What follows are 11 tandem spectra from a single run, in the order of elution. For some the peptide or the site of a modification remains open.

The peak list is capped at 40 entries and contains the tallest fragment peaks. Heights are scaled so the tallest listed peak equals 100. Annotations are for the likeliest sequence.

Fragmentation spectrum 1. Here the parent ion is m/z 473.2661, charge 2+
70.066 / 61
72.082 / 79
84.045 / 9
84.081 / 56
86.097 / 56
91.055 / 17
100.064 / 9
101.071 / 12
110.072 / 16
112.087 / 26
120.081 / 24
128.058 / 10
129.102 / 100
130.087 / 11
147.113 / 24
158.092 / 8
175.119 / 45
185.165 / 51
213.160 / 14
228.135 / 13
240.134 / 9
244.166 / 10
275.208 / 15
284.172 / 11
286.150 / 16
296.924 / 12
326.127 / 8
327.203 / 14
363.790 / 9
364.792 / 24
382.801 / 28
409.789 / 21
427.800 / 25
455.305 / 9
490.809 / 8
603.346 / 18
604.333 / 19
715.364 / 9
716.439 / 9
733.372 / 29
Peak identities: 147.113: y_1 +K | 604.333: y_5 | 733.372: y_6 +E | 213.160: b_2 +VL | 129.102: y_1-H2O | 130.087: y_1-NH3 | 715.364: y_6-H2O | 185.165: a_2 | 72.082: Imm-V | 84.045: Imm-E-H2O | 84.081: Imm-K-NH3 | 86.097: Imm-L/I
Candidate: VLEAEKEK
Assignment confidence: 0.40
Other candidates: VIEEEAKK (confidence 0.30); VINELTEK (confidence 0.15)
More than one sequence is compatible with the scan.
Precursor neutral mass: 944.518 Da

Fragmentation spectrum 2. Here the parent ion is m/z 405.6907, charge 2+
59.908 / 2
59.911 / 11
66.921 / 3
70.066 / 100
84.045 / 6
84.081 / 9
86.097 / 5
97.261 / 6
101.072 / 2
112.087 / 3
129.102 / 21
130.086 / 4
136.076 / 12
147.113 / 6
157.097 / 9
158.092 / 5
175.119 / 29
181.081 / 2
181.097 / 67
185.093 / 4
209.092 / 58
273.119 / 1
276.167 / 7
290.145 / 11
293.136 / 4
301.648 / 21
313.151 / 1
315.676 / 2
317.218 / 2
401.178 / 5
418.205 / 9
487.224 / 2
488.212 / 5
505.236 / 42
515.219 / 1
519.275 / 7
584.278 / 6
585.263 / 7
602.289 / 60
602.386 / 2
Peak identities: 175.119: y_1 +R | 290.145: y_2 +D | 418.205: y_3 +Q | 505.236: y_4 +S | 602.289: y_5 +P | 301.648: y_5++ | 209.092: b_2 +[-17.0265]-QP | 158.092: y_1-NH3 | 273.119: y_2-NH3 | 401.178: y_3-NH3 | 487.224: y_4-H2O | 488.212: y_4-NH3 | 584.278: y_5-H2O | 585.263: y_5-NH3 | 293.136: y_5-NH3++ | 84.045: a_1 | 181.097: a_2 | 157.097: int PS-CO | 185.093: int PS | 313.151: int PSQ | 70.066: Imm-P | 101.072: Imm-Q | 112.087: Imm-R-NH3
Candidate: [-17.0265]-QPPSQDR
Assignment confidence: 0.99
Other candidates: none in contention
Chemical formula: C33H51N11O13 | Monoisotopic mass: 809.3668 Da | From protein: CUGBP Elav-like family member 4 (CELF4, Q9BZC1) | Location: 146-152 | Precursor neutral mass: 809.367 Da | Residues the ladder does not order: Q1-P2

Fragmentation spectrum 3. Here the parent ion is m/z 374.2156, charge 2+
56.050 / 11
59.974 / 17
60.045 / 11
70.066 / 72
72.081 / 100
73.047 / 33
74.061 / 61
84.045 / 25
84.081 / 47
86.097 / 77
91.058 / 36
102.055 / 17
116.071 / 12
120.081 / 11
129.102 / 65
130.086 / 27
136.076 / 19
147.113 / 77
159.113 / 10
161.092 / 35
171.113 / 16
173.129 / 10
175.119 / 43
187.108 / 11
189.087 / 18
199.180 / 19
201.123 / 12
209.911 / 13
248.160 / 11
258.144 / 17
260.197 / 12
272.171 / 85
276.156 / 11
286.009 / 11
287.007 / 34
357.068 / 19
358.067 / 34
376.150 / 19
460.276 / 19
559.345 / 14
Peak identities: 147.113: y_1 +K | 276.156: y_2 +E | 460.276: y_4 +AL | 559.345: y_5 +V | 189.087: b_2 +TS | 129.102: y_1-H2O | 130.086: y_1-NH3 | 258.144: y_2-H2O | 74.061: a_1 | 161.092: a_2 | 60.045: Imm-S | 72.081: Imm-V | 84.045: Imm-E-H2O | 84.081: Imm-K-NH3 | 86.097: Imm-L/I | 102.055: Imm-E
Candidate: TSVALEK
Assignment confidence: 0.95
Other candidates: none in contention
Chemical formula: C32H58N8O12 | Monoisotopic mass: 746.4174 Da | Precursor neutral mass: 746.417 Da | Residues the ladder does not order: T1-S2, A4-L5

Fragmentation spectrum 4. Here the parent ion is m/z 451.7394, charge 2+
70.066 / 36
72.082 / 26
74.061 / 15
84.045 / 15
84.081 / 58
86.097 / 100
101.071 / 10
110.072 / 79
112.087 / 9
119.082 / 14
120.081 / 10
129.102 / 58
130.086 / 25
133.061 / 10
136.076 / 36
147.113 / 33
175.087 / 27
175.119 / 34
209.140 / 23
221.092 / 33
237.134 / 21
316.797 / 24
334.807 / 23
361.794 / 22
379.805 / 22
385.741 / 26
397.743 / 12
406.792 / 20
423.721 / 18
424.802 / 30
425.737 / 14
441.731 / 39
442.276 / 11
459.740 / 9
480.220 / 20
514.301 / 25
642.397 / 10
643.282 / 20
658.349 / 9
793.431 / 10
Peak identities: 147.113: y_1 +K | 237.134: b_2 +HV | 480.220: b_4 +EN | 643.282: b_5 +Y | 129.102: y_1-H2O | 130.086: y_1-NH3 | 209.140: a_2 | 72.082: Imm-V | 84.045: Imm-E-H2O | 84.081: Imm-K-NH3 | 86.097: Imm-L/I | 110.072: Imm-H | 136.076: Imm-Y
Candidate: HVENYLK
Assignment confidence: 0.98
Other candidates: none in contention
Chemical formula: C41H63N11O12 | Monoisotopic mass: 901.4658 Da | From protein: Delta(24)-sterol reductase (DHCR24, Q15392) | Location: 307-313 | Precursor neutral mass: 901.464 Da | Residues the ladder does not order: H1-V2, E3-N4

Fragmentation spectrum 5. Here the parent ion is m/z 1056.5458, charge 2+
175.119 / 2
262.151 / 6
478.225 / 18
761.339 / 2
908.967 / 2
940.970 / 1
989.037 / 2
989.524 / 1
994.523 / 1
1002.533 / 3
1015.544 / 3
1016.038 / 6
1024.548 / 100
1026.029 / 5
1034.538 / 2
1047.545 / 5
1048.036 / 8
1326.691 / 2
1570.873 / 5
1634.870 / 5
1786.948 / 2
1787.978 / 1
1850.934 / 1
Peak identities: 175.119: y_1 +R | 262.151: y_2 +S | 478.225: y_4 +SE | 761.339: y_7 +PAD | 1326.691: y_12 | 1634.870: b_15 | 1850.934: b_17 +SE | 940.970: y_17-NH3++ | 1570.873: b_15-CH4SO | 1786.948: b_17-CH4SO | 1024.548: precursor-CH4SO++ | 1047.545: precursor-H2O++ | 1048.036: precursor-NH3++
Candidate: TLPGM[+15.9949]NRPIQVKPADSESR
Assignment confidence: 0.90
Other candidates: none in contention
Chemical formula: C88H150N28O30S | Monoisotopic mass: 2111.0793 Da | Precursor neutral mass: 2111.077 Da | Residues the ladder does not order: T1-R7, P8-K12, P13-D15, S16-E17

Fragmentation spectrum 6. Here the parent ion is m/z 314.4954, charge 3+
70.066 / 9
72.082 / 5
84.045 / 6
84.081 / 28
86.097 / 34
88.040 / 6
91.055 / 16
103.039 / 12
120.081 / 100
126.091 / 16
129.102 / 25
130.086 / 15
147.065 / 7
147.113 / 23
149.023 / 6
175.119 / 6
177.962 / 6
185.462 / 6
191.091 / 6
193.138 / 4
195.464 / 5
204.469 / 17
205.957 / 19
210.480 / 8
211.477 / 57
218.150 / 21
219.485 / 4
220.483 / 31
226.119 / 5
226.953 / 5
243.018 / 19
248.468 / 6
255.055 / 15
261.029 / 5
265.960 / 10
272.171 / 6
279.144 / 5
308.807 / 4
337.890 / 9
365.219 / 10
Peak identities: 147.113: y_1 +K | 218.150: y_2 +A | 365.219: y_3 +F | 129.102: y_1-H2O | 130.086: y_1-NH3 | 84.081: Imm-K-NH3 | 86.097: Imm-L/I | 88.040: Imm-D | 120.081: Imm-F
Candidate: SLDNFFAK
Assignment confidence: 0.90
Other candidates: none in contention
Chemical formula: C44H64N10O13 | Monoisotopic mass: 940.4654 Da | From protein: Protein CDV3 homolog (CDV3, Q9UKY7) | Location: 8-15 | Precursor neutral mass: 940.464 Da | Residues the ladder does not order: S1-F5

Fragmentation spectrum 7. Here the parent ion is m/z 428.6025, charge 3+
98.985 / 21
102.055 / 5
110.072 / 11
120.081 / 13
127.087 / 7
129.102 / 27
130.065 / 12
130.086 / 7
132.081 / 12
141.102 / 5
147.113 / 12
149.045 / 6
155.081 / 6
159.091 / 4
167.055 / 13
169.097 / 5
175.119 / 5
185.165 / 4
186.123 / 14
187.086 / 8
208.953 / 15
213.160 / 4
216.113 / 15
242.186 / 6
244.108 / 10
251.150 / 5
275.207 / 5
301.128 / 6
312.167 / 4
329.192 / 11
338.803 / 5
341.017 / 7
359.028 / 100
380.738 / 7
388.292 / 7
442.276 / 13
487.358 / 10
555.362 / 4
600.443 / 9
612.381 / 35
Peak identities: 147.113: y_1 +K | 275.207: y_2 +K | 388.292: y_3 +L | 487.358: y_4 +V | 600.443: y_5 +I | 129.102: y_1-H2O | 130.086: y_1-NH3 | 186.123: a_2 | 102.055: Imm-E
Candidate: NVEELVIVLKK
Assignment confidence: 0.90
Other candidates: none in contention
Chemical formula: C59H106N14O17 | Monoisotopic mass: 1282.7860 Da | From protein: Coatomer subunit beta (COPB1, P53618) | Location: 352-362 | Precursor neutral mass: 1282.786 Da | Residues the ladder does not order: N1-V6

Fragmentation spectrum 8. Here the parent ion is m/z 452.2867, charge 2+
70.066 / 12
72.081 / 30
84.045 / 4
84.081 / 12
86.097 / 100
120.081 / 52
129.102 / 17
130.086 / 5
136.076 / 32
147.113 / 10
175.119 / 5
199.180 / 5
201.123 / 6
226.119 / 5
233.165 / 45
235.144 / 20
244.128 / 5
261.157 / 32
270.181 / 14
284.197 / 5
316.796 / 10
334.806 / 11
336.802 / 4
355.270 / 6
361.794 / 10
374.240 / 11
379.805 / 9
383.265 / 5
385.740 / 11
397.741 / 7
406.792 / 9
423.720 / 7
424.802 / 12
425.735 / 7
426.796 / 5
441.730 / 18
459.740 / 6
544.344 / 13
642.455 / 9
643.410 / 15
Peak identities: 175.119: y_1 +R | 643.410: y_5 | 261.157: b_2 +LF | 374.240: b_3 +I | 233.165: a_2 | 84.045: Imm-E-H2O | 86.097: Imm-L/I | 120.081: Imm-F
Candidate: LFILLER
Assignment confidence: 0.30
Other candidates: anything else (confidence 0.70)
Precursor neutral mass: 902.559 Da

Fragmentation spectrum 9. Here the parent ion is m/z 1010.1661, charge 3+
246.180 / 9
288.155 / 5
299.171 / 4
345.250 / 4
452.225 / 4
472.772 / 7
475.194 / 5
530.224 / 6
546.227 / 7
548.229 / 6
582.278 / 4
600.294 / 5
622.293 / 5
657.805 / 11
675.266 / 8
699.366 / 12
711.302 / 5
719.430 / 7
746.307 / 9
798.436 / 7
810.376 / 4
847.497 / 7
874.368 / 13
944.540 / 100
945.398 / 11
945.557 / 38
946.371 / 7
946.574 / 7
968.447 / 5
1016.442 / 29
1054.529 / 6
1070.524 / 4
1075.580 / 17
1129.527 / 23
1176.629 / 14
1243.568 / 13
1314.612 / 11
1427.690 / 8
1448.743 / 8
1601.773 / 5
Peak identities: 246.180: y_2 +VK | 345.250: y_3 +V | 719.430: y_7 | 847.497: y_9 +GA | 944.540: y_10 +P | 472.772: y_10++ | 1075.580: y_11 +M | 1176.629: y_12 +T | 1448.743: y_15 +GSQ | 1601.773: y_16 +H[+15.9949] | 475.194: b_4 | 546.227: b_5 +A | 675.266: b_6 +E | 746.307: b_7 +A | 874.368: b_8 +Q | 945.398: b_9 +A | 1016.442: b_10 +A | 1129.527: b_11 +I | 1243.568: b_12 +N | 622.293: b_12++ | 1314.612: b_13 +A | 657.805: b_13++ | 1427.690: b_14 +L | 810.376: b_16-H2O++ | 968.447: b_19-H2O++ | 288.155: int SSL | 299.171: int AIN | 452.225: int NALH[+15.9949]
Candidate: YSSHAEAQAAINALH[+15.9949]GSQTMPGASSSLVVK
Assignment confidence: 0.95
Other candidates: none in contention
Chemical formula: C128H206N38O45S | Monoisotopic mass: 3027.4720 Da | From protein: CUGBP Elav-like family member 4 (CELF4, Q9BZC1) | Location: 199-228 | Precursor neutral mass: 3027.476 Da | Residues the ladder does not order: Y1-H4, G16-Q18, G22-A23, S24-L27, V29-K30

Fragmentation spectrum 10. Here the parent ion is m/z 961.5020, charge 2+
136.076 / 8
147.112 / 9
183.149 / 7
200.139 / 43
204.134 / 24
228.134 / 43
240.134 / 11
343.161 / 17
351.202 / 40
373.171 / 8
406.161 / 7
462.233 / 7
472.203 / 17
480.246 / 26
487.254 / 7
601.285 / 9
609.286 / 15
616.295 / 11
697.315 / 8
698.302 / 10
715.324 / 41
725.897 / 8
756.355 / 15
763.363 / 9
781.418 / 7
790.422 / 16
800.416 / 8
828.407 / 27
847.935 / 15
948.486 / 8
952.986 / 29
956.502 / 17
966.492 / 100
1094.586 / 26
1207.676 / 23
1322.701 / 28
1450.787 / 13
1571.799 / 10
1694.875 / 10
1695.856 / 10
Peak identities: 147.112: y_1 +K | 204.134: y_2 +G | 351.202: y_3 +F | 480.246: y_4 +E | 609.286: y_5 +E | 756.355: y_6 +F | 966.492: y_8 +PL | 1094.586: y_9 +K | 1207.676: y_10 +L | 1322.701: y_11 +D | 1450.787: y_12 +K | 725.897: y_12++ | 790.422: y_13++ +E | 1694.875: y_14 +D | 847.935: y_14++ | 228.134: b_2 +NL | 343.161: b_3 +D | 472.203: b_4 +E | 715.324: b_6 +KD | 828.407: b_7 +L | 956.502: b_8 +K | 1571.799: b_13 | 462.233: y_4-H2O | 948.486: y_8-H2O | 781.418: y_13-H2O++ | 697.315: b_6-H2O | 698.302: b_6-NH3 | 200.139: a_2 | 800.416: a_7 | 952.986: precursor-NH3++ | 373.171: int DEK | 406.161: int FEE | 487.254: int PLFE | 616.295: int PLFEE | 763.363: int PLFEEF
Candidate: NLDEKDLKPLFEEFGK
Assignment confidence: 0.99
Other candidates: none in contention
Chemical formula: C88H136N20O28 | Monoisotopic mass: 1920.9833 Da | From protein: CUGBP Elav-like family member 4 (CELF4, Q9BZC1) | Location: 64-79 | Precursor neutral mass: 1920.989 Da | Residues the ladder does not order: N1-L2, P9-L10

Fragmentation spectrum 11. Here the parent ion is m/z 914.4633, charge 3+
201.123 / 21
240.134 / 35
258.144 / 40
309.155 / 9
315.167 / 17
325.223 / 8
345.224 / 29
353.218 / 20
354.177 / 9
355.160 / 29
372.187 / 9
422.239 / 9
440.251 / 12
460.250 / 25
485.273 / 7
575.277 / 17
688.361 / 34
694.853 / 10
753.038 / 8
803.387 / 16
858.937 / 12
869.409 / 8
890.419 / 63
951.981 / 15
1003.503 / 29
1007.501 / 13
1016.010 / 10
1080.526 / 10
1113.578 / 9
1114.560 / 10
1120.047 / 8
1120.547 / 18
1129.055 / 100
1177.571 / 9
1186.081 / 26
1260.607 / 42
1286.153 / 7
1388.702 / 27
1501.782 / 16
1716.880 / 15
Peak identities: 345.224: y_3 +AVR | 460.250: y_4 +D | 575.277: y_5 +D | 688.361: y_6 +I | 803.387: y_7 +D | 890.419: y_8 +S | 1003.503: y_9 +I | 1260.607: y_11 +EQ | 1388.702: y_12 +K | 694.853: y_12++ | 1501.782: y_13 +L | 1716.880: y_15 +SQ | 858.937: y_15++ | 951.981: y_16++ +W | 1016.010: y_17++ +Q | 1080.526: y_18++ +E | 1129.055: y_19++ +P | 1186.081: y_20++ +N | 258.144: b_3 +GIS | 485.273: b_5 +LN | 1120.047: y_19-H2O++ | 1120.547: y_19-NH3++ | 1177.571: y_20-NH3++ | 240.134: b_3-H2O | 353.218: b_4-H2O | 1007.501: b_9-H2O | 201.123: int IS | 315.167: int SLN | 355.160: int PEQ
Candidate: GISLNPEQWSQLKEQISDIDDAVR
Assignment confidence: 0.99
Other candidates: none in contention
Chemical formula: C118H189N33O42 | Monoisotopic mass: 2740.3668 Da | From protein: Activated RNA polymerase II transcriptional coactivator p15 (SUB1, P53999) | Location: 102-125 | Precursor neutral mass: 2740.368 Da | Residues the ladder does not order: G1-S3, S10-Q11, E14-Q15, A22-R24

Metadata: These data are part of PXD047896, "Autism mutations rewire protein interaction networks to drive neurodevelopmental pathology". Species of origin: Homo sapiens. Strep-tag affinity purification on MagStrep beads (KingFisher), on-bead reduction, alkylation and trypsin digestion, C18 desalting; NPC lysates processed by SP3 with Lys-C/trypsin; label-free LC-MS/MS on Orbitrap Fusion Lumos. Experimental condition: method: Orbitrap Fusion Lumos, label-free. Digest: trypsin. Which fragmentation method? HCD.